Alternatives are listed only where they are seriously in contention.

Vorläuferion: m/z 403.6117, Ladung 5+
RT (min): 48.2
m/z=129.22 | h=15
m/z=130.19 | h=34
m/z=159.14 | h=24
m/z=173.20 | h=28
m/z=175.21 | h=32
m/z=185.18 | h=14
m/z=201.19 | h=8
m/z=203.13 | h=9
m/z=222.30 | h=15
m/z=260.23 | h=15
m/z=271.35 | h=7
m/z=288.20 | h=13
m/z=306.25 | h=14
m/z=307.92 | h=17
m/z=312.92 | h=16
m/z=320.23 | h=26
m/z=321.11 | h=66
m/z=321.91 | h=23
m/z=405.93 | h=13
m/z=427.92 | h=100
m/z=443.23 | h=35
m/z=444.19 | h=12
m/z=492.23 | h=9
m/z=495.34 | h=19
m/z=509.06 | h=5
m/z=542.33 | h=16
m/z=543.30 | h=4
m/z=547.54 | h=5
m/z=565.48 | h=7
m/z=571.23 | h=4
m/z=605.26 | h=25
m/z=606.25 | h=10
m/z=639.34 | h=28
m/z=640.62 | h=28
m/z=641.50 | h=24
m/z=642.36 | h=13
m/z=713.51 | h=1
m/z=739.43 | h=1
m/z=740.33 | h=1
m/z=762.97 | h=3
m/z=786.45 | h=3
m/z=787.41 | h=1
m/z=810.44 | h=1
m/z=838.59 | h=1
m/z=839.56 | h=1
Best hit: TTTWEDPRLKFPVHMR
Conf.: confident
PTMs: none; Formula: C91H140N26O24S; Calculated monoisotopic mass: 2013.0255 Da; Error: -1.7 ppm; Share of listed intensity explained: 48%; Bond coverage: 9 of 15; Measured neutral mass: 2013.022 Da
Marked peaks: [(175.21, "y(1)"), (306.25, "y(2)"), (443.23, "y(3)"), (222.30, "y(3)^2"), (542.33, "y(4)"), (639.34, "y(5)"), (320.23, "y(5)^2"), (427.92, "y(10)^3"), (762.97, "y(12)^2"), (509.06, "y(12)^3"), (571.23, "y(13)^3"), (203.13, "b(2)"), (288.20, "y(2)-18"), (185.18, "b(2)-18"), (159.14, "immonium W"), (444.19, "y(3) isotope"), (543.30, "y(4) isotope")]

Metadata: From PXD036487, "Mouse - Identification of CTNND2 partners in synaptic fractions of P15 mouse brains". In terms of species, the sample is from Mus musculus. The sample: strain: Swiss; material: brain synaptic membrane fraction; time: postnatal day 15. Cleaved with trypsin. How were the spectra acquired? On Orbitrap Fusion, using HCD. MS2 resolution: low (0.5 m/z tolerance).